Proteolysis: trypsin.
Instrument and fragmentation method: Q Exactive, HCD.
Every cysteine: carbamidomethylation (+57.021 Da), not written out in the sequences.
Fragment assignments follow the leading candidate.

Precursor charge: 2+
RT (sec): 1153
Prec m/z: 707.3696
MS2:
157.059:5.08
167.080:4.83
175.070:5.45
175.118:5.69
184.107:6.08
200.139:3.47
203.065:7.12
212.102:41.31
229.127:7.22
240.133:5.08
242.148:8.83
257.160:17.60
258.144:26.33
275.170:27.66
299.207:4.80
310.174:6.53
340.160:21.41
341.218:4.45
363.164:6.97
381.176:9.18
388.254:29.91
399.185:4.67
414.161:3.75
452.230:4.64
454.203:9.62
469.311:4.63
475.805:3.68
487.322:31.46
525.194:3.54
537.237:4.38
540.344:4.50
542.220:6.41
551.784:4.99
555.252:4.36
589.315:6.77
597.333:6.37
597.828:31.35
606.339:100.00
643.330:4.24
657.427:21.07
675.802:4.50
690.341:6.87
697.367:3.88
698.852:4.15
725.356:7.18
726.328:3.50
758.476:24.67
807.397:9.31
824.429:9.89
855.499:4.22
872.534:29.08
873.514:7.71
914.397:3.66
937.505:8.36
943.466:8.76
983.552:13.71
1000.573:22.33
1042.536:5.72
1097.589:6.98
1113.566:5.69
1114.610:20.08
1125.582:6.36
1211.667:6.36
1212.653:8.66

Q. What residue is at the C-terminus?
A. Lysine, i.e. K.

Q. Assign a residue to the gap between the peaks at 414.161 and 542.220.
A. The spacing of 128.059 matches glutamine (Q), whose residue mass is 128.059.

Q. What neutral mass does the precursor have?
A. From (m/z − 1.00728) × 2 we get 1412.725 Da.

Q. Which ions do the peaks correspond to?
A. [(275.170, "y2"), (388.254, "y3"), (487.322, "y4"), (657.427, "y6"), (758.476, "y7"), (1000.573, "y9"), (1114.610, "y10"), (1211.667, "y11"), (606.339, "y11^2"), (203.065, "b2"), (414.161, "b4"), (542.220, "b5"), (257.160, "y2-H2O"), (258.144, "y2-NH3"), (469.311, "y4-H2O"), (855.499, "y8-NH3"), (983.552, "y9-NH3"), (1097.589, "y10-NH3"), (597.333, "y11-H2O^2"), (597.828, "y11-NH3^2"), (525.194, "b5-NH3"), (175.070, "a2"), (698.852, "precursor-NH3^2"), (184.107, "int. PN-CO"), (212.102, "int. PN"), (242.148, "int. IQ"), (340.160, "int. PNQ"), (341.218, "int. VIQ"), (454.203, "int. PNQN"), (555.252, "int. PNQNT")]

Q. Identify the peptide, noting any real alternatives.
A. SDPNQNTGIVIQK
Match probability: 99%

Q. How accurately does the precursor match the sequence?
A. From the calculated m/z, 707.3703, an error of -0.9 ppm follows.